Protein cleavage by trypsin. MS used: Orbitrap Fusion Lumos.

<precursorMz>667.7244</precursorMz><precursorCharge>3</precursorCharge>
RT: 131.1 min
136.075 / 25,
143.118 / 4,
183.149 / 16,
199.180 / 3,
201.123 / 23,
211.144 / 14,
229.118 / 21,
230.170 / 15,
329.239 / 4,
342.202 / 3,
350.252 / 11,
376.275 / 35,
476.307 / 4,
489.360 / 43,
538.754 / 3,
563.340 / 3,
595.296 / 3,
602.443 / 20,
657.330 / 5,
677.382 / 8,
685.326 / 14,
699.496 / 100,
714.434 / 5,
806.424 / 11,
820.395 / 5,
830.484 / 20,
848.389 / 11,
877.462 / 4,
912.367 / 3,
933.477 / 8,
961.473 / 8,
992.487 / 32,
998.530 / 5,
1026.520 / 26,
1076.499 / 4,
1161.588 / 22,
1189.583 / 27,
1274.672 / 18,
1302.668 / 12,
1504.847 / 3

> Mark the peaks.
imm. Y at 136.08, internal LP-CO at 183.15, a2 at 201.12, internal LP at 211.14, b2 at 229.12, cleaved tag at 230.17, b3 at 342.20, y4++ at 350.25, y1 at 376.28, y2 at 489.36, b10++ at 595.30, y3 at 602.44, internal PSRDTQ at 685.33, y4 at 699.50, y12++ at 830.48, a9 at 998.53, b9 at 1026.52, a10 at 1161.59, b10 at 1189.58, a11 at 1274.67, b11 at 1302.67

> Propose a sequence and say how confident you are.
{"DLLPSRDTQYLPLLK[TMT6plex]": "very strong"}

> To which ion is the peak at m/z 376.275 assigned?
m/z 376.275 is labelled y1, which refers to the last residue (K), charge 1+.

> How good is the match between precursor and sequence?
Since the calculated m/z is 667.7242, the error works out to +0.2 ppm.